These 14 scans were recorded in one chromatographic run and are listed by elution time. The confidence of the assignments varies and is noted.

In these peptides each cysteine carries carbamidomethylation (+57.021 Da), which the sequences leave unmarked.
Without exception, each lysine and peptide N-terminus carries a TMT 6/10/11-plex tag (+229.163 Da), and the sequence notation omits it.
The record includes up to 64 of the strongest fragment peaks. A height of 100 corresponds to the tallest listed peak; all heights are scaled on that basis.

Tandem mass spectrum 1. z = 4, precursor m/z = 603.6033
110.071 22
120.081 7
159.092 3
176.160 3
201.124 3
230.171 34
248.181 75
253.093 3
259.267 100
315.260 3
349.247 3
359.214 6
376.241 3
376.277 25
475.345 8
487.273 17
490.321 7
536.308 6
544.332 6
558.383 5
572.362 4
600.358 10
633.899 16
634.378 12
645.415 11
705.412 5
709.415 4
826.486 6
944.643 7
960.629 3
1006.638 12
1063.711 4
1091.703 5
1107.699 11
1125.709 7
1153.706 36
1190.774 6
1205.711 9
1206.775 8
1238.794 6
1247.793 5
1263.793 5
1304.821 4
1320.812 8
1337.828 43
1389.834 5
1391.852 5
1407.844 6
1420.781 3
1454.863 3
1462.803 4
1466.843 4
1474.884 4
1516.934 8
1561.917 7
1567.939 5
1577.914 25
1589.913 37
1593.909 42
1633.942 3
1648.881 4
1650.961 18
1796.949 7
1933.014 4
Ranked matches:
* KIP(+15.99)FFVGGSADLAGSNK | likely
Peak identities:
- y1 +K, 376.277
- y2 +N, 490.321
- y4 +GS, 634.378
- y5 +A, 705.412
- b4, 960.629
- b5 +F, 1107.699
- b6 +V, 1206.775
- b7 +G, 1263.793
- b8 +G, 1320.812
- b9 +S, 1407.844
- b11 +AD, 1593.909
- b9-H2O, 1389.834
- immonium F, 120.081
- whole tag, 230.171

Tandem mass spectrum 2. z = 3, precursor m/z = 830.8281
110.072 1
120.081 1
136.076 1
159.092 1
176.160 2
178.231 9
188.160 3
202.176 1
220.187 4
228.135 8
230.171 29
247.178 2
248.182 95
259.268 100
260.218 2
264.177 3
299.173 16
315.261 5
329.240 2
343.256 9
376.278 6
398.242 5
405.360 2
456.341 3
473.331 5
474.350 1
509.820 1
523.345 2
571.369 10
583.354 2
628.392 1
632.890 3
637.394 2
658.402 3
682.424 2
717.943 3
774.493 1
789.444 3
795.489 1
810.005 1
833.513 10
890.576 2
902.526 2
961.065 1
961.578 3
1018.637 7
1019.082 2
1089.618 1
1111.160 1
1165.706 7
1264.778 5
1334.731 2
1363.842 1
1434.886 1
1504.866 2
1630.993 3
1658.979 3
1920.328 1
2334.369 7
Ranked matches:
* IIN(+0.98)SMLQAAAGKPVNFK | probable
Molecular formula: C105[13C]12H195N24[15N]3O29S | Theoretical neutral mass: 2489.4648 Da | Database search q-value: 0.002 | Protein: Global transcriptional regulator CodY (codY, P39779)
Peak identities:
- y1 +K, 376.278
- y2 +F, 523.345
- y3 +N, 637.394
- y5 +PV, 833.513
- b1 +I, 343.256
- b2 +I, 456.341
- b3 +N(+0.98), 571.369
- b4 +S, 658.402
- b5 +M, 789.444
- b6 +L, 902.526
- a1, 315.261
- immonium F, 120.081
- whole tag, 230.171

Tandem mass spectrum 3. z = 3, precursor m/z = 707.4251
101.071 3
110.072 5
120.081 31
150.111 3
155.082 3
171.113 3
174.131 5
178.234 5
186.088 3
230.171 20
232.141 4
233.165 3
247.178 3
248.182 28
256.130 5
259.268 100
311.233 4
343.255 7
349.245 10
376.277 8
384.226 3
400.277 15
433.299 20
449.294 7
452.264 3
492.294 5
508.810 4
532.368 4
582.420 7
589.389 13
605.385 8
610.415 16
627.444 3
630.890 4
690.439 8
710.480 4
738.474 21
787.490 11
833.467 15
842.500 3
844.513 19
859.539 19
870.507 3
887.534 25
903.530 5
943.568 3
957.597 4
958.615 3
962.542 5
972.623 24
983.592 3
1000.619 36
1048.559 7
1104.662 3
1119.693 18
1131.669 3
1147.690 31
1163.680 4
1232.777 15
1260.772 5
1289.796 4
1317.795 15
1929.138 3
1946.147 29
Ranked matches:
* RP(+15.99)IGSFIFLGPTGVGK | unlikely
* RPIGSFIFLGP(+15.99)TGVGK | unlikely
The fragments leave the site open.
Peak identities for the first candidate:
- y1 +K, 376.277
- y2 +G, 433.299
- y3 +V, 532.368
- y4 +G, 589.389
- y5 +T, 690.439
- y6 +P, 787.490
- y7 +G, 844.513
- y8 +L, 957.597
- y9 +F, 1104.662
- b6, 903.530
- b6^2+, 452.264
- b7^2+ +I, 508.810
- b8 +F, 1163.680
- immonium F, 120.081
- whole tag, 230.171

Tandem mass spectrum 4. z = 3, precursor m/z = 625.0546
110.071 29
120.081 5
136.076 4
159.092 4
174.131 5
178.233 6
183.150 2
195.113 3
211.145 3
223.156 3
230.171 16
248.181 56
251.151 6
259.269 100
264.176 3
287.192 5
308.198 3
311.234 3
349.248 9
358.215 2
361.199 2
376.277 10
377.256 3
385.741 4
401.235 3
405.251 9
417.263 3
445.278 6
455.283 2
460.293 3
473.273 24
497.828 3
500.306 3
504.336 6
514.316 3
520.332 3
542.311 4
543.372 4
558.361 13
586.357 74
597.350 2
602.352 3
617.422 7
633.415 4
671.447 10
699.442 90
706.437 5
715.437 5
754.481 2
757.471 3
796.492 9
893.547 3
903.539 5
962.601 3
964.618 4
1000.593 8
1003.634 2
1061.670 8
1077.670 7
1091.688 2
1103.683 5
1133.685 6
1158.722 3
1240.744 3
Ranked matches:
* GWLIPPPLH(+15.99)LQK | possible
* GWLIPPP(+15.99)LHLQK | unlikely
The fragments leave the site open.
Peak identities for the first candidate:
- y1 +K, 376.277
- y2 +Q, 504.336
- y3 +L, 617.422
- y4^2+ +H(+15.99), 385.741
- y7 +PPL, 1077.670
- b1 +G, 287.192
- b2 +W, 473.273
- b3 +L, 586.357
- b4 +I, 699.442
- b5 +P, 796.492
- b6 +P, 893.547
- b8 +PL, 1103.683
- a2, 445.278
- a3, 558.361
- a4, 671.447
- internal-IP-CO, 183.150
- internal-PP, 195.113
- internal-IP, 211.145
- internal-IPP, 308.198
- internal-IPPP, 405.251
- immonium H, 110.071
- immonium W, 159.092
- whole tag, 230.171

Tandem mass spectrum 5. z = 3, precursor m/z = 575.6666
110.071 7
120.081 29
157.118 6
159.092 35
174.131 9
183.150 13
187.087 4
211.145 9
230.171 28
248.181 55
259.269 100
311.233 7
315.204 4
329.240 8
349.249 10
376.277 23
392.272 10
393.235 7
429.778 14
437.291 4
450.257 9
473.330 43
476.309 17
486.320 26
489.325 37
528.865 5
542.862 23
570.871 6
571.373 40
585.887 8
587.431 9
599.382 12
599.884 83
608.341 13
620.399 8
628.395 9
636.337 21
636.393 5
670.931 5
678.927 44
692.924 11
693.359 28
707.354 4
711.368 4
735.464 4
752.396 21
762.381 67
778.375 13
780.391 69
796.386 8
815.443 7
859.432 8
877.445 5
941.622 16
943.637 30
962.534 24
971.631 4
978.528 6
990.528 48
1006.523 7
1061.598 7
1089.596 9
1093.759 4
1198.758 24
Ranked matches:
* YGWGSPLVFP(+15.99)K | likely
Peak identities:
- y1 +K, 376.277
- y2 +P(+15.99), 489.325
- y3 +F, 636.393
- y4 +V, 735.464
- b1 +Y, 393.235
- b2 +G, 450.257
- b3 +W, 636.337
- b4 +G, 693.359
- b5 +S, 780.391
- b6 +P, 877.445
- b7 +L, 990.528
- b8 +V, 1089.596
- b5-H2O, 762.381
- b6-H2O, 859.432
- a3, 608.341
- a5, 752.396
- a7, 962.534
- a8, 1061.598
- immonium F, 120.081
- immonium W, 159.092
- whole tag, 230.171

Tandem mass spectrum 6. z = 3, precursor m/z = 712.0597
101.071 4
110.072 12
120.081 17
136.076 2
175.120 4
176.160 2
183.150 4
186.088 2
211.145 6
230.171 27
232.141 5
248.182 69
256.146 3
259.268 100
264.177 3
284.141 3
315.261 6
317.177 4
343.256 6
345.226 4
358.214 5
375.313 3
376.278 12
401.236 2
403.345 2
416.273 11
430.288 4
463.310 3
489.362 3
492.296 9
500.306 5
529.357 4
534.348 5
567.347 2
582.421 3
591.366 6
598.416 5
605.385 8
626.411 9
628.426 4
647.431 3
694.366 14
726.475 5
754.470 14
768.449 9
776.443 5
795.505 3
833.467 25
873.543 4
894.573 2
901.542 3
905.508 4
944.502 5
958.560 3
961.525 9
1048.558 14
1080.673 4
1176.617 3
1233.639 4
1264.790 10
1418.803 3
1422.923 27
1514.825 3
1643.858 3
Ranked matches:
* LGP(+15.99)LQFGQSQGGQVFLGR | possible
Peak identities:
- y1 +R, 175.120
- y2 +G, 232.141
- y3 +L, 345.226
- y4 +F, 492.296
- y5 +V, 591.366
- y7 +GQ, 776.443
- y8 +G, 833.467
- y9 +Q, 961.525
- y10 +S, 1048.558
- y11 +Q, 1176.617
- y12 +G, 1233.639
- b1 +L, 343.256
- b4 +GP(+15.99)L, 626.411
- b5 +Q, 754.470
- b6 +F, 901.542
- b7 +G, 958.560
- y9-NH3, 944.502
- a1, 315.261
- a4, 598.416
- a5, 726.475
- a6, 873.543
- immonium Q, 101.071
- immonium F, 120.081
- whole tag, 230.171

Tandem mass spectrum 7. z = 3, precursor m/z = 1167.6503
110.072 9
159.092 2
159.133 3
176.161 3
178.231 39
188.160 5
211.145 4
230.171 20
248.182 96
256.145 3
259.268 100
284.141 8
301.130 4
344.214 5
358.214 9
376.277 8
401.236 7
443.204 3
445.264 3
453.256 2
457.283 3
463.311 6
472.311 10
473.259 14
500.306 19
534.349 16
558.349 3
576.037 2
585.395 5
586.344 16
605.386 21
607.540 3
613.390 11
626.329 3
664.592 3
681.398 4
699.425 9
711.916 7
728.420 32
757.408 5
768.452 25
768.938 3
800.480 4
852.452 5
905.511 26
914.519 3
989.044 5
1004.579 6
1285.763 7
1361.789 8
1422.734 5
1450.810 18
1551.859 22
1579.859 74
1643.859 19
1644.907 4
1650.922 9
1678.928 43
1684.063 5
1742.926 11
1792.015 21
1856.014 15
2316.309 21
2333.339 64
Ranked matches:
* GTVIN(+0.98)MSSVHEKIPWPLFVHYAASK at M+1 | likely
* GTVINMSSVHEKIPWPLFVHYAASK at M+2 | unlikely
The 1 Da shift has two readings: isotope or deamidation.
Protein: glucose 1-dehydrogenase [NAD(P)(+)] (Q9F5L5)
Peak identities for the first candidate:
- y1 +K, 376.277
- y2 +S, 463.311
- y3 +A, 534.349
- y4 +A, 605.386
- y5 +Y, 768.452
- y6 +H, 905.511
- y6^2+, 453.256
- y7 +V, 1004.579
- y10 +PLF, 1361.789
- y10^2+, 681.398
- y12 +PW, 1644.907
- immonium H, 110.072
- immonium W, 159.092
- whole tag, 230.171

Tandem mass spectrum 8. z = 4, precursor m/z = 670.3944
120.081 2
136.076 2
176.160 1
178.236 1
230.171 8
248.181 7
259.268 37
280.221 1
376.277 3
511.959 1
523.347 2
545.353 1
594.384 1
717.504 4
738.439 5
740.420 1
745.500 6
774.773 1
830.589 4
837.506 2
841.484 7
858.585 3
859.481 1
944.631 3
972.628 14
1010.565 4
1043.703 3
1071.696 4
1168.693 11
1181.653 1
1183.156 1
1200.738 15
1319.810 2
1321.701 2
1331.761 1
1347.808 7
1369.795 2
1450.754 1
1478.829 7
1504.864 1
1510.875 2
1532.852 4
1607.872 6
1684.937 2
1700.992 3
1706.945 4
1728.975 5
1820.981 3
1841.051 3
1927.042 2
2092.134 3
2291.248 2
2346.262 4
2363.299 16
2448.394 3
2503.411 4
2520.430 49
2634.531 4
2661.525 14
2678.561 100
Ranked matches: unassigned

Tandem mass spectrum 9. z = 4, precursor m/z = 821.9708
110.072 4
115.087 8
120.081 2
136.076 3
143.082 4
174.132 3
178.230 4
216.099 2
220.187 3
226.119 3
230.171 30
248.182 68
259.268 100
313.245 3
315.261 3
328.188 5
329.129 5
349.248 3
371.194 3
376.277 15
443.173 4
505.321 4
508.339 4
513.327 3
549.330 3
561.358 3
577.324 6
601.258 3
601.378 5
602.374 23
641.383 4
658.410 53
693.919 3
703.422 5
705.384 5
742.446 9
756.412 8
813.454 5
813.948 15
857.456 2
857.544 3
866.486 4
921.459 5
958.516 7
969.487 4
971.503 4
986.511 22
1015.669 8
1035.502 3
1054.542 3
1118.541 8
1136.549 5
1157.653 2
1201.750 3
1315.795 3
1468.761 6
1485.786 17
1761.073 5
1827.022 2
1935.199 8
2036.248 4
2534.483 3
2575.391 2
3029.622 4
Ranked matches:
* M(+15.99)SIQDTNTITPQQLINIRP(+15.99)VIASIK | unlikely
* M(+15.99)SIQDTNTITP(+15.99)QQLINIRPVIASIK | unlikely
The fragments leave the site open.
Peak identities for the first candidate:
- y1 +K, 376.277
- y15, 1935.199
- y16 +T, 2036.248
- b3 +M(+15.99)SI, 577.324
- b4 +Q, 705.384
- b6 +DT, 921.459
- b7 +N, 1035.502
- b8 +T, 1136.549
- b3-CH4SO, 513.327
- b4-CH4SO, 641.383
- b5-CH4SO, 756.412
- b6-CH4SO, 857.456
- b7-CH4SO, 971.503
- b8-H2O, 1118.541
- a3, 549.330
- whole tag, 230.171

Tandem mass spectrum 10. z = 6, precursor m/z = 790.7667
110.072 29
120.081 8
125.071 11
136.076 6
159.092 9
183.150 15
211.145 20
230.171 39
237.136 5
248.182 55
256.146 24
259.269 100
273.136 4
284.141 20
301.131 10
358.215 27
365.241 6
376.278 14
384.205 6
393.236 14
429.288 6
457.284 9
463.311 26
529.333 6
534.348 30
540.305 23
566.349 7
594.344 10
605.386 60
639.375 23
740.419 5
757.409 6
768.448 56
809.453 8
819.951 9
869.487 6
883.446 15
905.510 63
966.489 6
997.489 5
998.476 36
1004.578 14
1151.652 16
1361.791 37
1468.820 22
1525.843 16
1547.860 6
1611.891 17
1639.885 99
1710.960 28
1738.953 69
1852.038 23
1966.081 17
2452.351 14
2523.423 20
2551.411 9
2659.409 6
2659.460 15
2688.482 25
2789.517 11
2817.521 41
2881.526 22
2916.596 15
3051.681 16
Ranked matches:
* YFVEN(+0.98)DIKGTVINMSSVHEKIPWPLFVHYAASK at M+2 | probable
Molecular formula: C211[13C]16H346N46[15N]4O57S | Theoretical neutral mass: 4736.5852 Da | Protein: glucose 1-dehydrogenase [NAD(P)(+)] (Q9F5L5)
Peak identities:
- y1 +K, 376.278
- y2 +S, 463.311
- y3 +A, 534.348
- y4 +A, 605.386
- y5 +Y, 768.448
- y6 +H, 905.510
- y7 +V, 1004.578
- y8 +F, 1151.652
- y10 +PL, 1361.791
- y11 +W, 1547.860
- b1 +Y, 393.236
- b2 +F, 540.305
- b3 +V, 639.375
- b5 +EN(+0.98), 883.446
- b6 +D, 998.476
- b8 +IK, 1468.820
- b9 +G, 1525.843
- a1, 365.241
- internal-PLF, 358.215
- internal-FVH, 384.205
- internal-PLFV, 457.284
- internal-PLFVH, 594.344
- internal-PWPLFV, 740.419
- internal-PLFVHY, 757.409
- immonium H, 110.072
- immonium F, 120.081
- immonium Y, 136.076
- immonium W, 159.092
- whole tag, 230.171

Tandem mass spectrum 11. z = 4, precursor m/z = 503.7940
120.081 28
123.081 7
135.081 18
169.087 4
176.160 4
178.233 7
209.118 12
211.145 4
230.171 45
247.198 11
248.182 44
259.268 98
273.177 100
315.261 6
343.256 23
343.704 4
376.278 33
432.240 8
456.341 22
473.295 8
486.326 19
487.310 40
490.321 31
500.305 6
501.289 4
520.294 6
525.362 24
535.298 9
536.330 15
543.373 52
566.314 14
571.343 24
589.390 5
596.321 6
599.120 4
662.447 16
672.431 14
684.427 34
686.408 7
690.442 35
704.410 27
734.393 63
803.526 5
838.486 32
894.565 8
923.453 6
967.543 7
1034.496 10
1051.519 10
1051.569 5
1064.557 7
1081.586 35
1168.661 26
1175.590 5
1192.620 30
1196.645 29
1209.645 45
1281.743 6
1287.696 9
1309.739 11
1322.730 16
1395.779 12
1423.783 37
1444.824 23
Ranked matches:
* LISFLQNELNVNK, carrying a sodium ion in place of a proton (+21.982 Da) at an undetermined site | probable
Protein: Isocitrate dehydrogenase [NADP] (icd, P39126)
Peak identities:
- y1 +K, 376.278
- y2 +N, 490.321
- y3 +V, 589.390
- y6 +E(+21.98)LN, 967.543
- y7 +N, 1081.586
- y8 +Q, 1209.645
- y9 +L, 1322.730
- b1 +L, 343.256
- b2 +I, 456.341
- b3 +S, 543.373
- b4 +F, 690.442
- b5 +L, 803.526
- b8 +QNE(+21.98), 1196.645
- b9 +L, 1309.739
- b10 +N, 1423.783
- y2-NH3, 473.295
- y4-NH3, 686.408
- y4-NH3^2+, 343.704
- y7-NH3, 1064.557
- y8-NH3, 1192.620
- y8-H2O^2+, 596.321
- b3-H2O, 525.362
- b4-H2O, 672.431
- a1, 315.261
- a4, 662.447
- a8, 1168.661
- a9, 1281.743
- a10, 1395.779
- immonium F, 120.081
- whole tag, 230.171

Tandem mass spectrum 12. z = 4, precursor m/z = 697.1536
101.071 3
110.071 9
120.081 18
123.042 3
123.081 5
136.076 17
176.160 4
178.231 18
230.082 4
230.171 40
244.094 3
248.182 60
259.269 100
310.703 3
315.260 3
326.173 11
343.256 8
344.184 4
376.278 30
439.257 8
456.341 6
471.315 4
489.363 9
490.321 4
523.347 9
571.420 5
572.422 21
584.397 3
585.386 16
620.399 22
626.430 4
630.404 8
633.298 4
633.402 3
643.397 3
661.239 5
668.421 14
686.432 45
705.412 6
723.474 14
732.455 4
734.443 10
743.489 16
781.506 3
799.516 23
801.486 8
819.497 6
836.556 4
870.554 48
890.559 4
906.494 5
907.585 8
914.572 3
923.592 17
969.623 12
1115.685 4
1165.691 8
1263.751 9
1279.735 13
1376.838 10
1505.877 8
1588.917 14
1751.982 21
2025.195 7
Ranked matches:
* LLETIAVYM(+15.99)ELKGDNPFK at M+1 | confident
Molecular formula: C120[13C]12H213N24[15N]3O35S | Theoretical neutral mass: 2783.5752 Da | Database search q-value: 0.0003 | Protein: DNA polymerase/3'-5' exonuclease PolX (polX, P94544)
Peak identities:
- y1 +K, 376.278
- y2 +F, 523.347
- y3 +P, 620.399
- y3^2+, 310.703
- y4 +N, 734.443
- y6 +GD, 906.494
- y7 +K, 1263.751
- y8 +L, 1376.838
- y9 +E, 1505.877
- b1 +L, 343.256
- b2 +L, 456.341
- b3 +E, 585.386
- b4 +T, 686.432
- b5 +I, 799.516
- b6 +A, 870.554
- b7 +V, 969.623
- y10-CH4SO, 1588.917
- y11-CH4SO, 1751.982
- b4-H2O, 668.421
- b5-H2O, 781.506
- a1, 315.260
- internal-LET-H2O, 326.173
- internal-LET, 344.184
- internal-LKGD, 643.397
- immonium F, 120.081
- immonium Y, 136.076
- whole tag, 230.171

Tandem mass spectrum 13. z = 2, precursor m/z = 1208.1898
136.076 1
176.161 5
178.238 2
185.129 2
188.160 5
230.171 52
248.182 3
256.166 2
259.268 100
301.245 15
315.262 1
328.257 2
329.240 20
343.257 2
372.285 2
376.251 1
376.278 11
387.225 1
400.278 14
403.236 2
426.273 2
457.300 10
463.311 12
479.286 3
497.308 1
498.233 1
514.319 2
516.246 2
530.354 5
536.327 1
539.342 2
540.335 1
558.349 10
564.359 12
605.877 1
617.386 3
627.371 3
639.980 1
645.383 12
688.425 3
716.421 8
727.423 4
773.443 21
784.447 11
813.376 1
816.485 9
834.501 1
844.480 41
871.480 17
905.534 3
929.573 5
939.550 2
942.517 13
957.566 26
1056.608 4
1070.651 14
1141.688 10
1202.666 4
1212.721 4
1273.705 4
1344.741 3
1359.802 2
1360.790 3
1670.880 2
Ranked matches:
* VAGTSAGAIIAAFIASGYTSK at M+1 | confident
Molecular formula: C104[13C]8H182N24[15N]2O32 | Theoretical neutral mass: 2413.3623 Da | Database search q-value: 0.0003 | Protein: Uncharacterized protein YqhO (yqhO, P54513)
Peak identities:
- y1 +K, 376.278
- y2 +S, 463.311
- y3 +T, 564.359
- y4 +Y, 727.423
- y5 +G, 784.447
- y6 +S, 871.480
- y7 +A, 942.517
- y9 +FI, 1202.666
- y10 +A, 1273.705
- y11 +A, 1344.741
- b1 +V, 329.240
- b2 +A, 400.278
- b3 +G, 457.300
- b4 +T, 558.349
- b5 +S, 645.383
- b6 +A, 716.421
- b7 +G, 773.443
- b8 +A, 844.480
- b9 +I, 957.566
- b10 +I, 1070.651
- b11 +A, 1141.688
- b12 +A, 1212.721
- b13 +F, 1359.802
- b4-H2O, 540.335
- b5-H2O, 627.371
- b9-H2O, 939.550
- a1, 301.245
- a2, 372.285
- a4, 530.354
- a5, 617.386
- a6, 688.425
- a8, 816.485
- a9, 929.573
- internal-AI, 185.129
- internal-IAA, 256.166
- internal-IAAF, 403.236
- immonium Y, 136.076
- whole tag, 230.171

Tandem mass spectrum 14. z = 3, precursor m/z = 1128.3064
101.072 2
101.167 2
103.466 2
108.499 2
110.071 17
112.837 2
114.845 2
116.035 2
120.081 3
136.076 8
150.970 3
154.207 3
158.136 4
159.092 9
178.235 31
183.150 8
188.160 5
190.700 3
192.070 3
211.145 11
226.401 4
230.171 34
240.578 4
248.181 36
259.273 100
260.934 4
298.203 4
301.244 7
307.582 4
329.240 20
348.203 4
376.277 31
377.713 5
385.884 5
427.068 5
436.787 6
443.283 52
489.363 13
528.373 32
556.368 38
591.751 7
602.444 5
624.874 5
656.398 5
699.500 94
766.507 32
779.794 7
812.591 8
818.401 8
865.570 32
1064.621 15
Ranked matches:
* VNIPLVYWATEDPLHTQNFTIPLIK at M+2 | probable
Molecular formula: C155[13C]8H252N34[15N]2O41 | Theoretical neutral mass: 3379.8950 Da | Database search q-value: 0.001 | Protein: Spore protein YkvP (ykvP, O31681)
Peak identities:
- y1 +K, 376.277
- y2 +I, 489.363
- y3 +L, 602.444
- y4 +P, 699.500
- y5 +I, 812.591
- b1 +V, 329.240
- b2 +N, 443.283
- b3 +I, 556.368
- b5 +PL, 766.507
- b6 +V, 865.570
- a1, 301.244
- a3, 528.373
- internal-IP-CO, 183.150
- internal-IP, 211.145
- internal-PLH, 348.203
- immonium Q, 101.072
- immonium H, 110.071
- immonium F, 120.081
- immonium Y, 136.076
- immonium W, 159.092
- whole tag, 230.171

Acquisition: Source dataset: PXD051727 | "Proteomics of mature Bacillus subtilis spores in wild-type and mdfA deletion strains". Origin (species): Bacillus subtilis PY79. Experimental condition: strain: PY79; material: mature spores; extract: high pH reversed-phase peptide fraction; fraction: 8. The proteins had been digested by trypsin. Instrument = Orbitrap Fusion.